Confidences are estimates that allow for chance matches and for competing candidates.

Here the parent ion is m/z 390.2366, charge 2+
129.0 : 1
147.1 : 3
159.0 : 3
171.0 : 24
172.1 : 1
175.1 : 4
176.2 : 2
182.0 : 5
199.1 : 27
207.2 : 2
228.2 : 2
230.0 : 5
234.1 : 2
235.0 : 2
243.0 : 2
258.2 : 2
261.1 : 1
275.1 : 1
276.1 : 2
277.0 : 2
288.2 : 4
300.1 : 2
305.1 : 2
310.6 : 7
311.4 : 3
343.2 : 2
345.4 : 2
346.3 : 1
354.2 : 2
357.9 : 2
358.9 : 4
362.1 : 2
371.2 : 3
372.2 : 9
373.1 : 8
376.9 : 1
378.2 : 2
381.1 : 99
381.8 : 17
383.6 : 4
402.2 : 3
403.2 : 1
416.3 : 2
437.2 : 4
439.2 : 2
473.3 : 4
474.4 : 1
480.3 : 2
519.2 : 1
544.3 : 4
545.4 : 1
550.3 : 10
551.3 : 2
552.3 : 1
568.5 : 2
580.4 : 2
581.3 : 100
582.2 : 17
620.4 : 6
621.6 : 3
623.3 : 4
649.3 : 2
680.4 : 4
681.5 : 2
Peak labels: y_1 147.1, y_4 480.3, y_5 581.3, y_6 680.4, b_2 199.1, a_2 171.0, prec-H2O^2 381.1, y_5+i 582.2, y_6+i 681.5
Interpretation: VVTGYLK - fair, 80%
Neutral mass: 778.459 Da

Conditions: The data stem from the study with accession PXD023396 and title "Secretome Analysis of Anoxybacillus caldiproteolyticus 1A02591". Organism(s): Thermaerobacillus caldiproteolyticus. Sample conditions: strain: 1A02591; material: culture supernatant (secretome); medium: casein medium (0.3% casein, 0.2% yeast extract, artificial seawater, pH 7.5); time: 12 h growth at 55°C; extract: TCA/acetone precipitated proteins, trypsin digest; genome: JAEILW000000000. Enzyme: trypsin. For these measurements the instrument was LTQ Orbitrap Elite and fragmentation was done by CID. Low-resolution MS/MS; allow 0.5 m/z on fragment masses.